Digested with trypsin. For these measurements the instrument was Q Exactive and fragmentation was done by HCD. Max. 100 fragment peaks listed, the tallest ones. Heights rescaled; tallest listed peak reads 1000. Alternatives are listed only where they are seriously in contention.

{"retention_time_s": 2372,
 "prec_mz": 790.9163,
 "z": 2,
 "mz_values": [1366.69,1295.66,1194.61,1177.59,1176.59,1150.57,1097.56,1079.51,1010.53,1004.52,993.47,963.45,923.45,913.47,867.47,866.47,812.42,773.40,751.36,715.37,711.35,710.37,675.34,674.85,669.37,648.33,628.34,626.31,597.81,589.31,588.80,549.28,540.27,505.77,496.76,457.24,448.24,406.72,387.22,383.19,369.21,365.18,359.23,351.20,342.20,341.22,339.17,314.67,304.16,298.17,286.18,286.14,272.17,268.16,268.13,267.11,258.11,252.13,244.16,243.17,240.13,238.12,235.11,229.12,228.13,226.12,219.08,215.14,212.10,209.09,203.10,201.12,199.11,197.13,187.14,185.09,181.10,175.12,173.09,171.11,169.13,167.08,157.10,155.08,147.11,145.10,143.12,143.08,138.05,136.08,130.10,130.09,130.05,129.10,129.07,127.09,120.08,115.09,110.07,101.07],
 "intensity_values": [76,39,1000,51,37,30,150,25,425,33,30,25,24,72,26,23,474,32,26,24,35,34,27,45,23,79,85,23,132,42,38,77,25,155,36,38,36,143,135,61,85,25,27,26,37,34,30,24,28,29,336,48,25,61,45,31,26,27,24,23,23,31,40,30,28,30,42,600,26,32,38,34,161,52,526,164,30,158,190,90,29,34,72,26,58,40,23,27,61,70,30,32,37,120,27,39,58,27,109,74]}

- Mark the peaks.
  175.12,y1 +R
304.16,y2 +E
628.34,y5 +PQV
715.37,y6 +S
812.42,y7 +P
406.72,y7++
913.47,y8 +T
457.24,y8++
1010.53,y9 +P
505.77,y9++
1097.56,y10 +S
549.28,y10++
1194.61,y11 +P
597.81,y11++
1295.66,y12 +T
648.33,y12++
1366.69,y13 +A
215.14,b2 +TL
286.18,b3 +A
387.22,b4 +T
866.47,b9
448.24,y8-H2O++
496.76,y9-H2O++
1177.59,y11-NH3
588.80,y11-H2O++
674.85,y13-H2O++
675.34,y13-NH3++
197.13,b2-H2O
268.16,b3-H2O
369.21,b4-H2O
187.14,a2
359.23,a4
145.10,int AT-CO
155.08,int AT-H2O
157.10,int PS-CO
167.08,int PS-H2O
171.11,int TP-CO
173.09,int AT
181.10,int TP-H2O
185.09,int PS
199.11,int TP
201.12,int VE-CO
226.12,int PQ
228.13,int QV
229.12,int VE
286.14,int TPS
383.19,int TPSP
101.07,imm(Q)
589.31,y11-H2O++ M+1

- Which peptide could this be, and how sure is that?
  TLATPSPTPSPQVER 99%

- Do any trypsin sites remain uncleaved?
  There are none.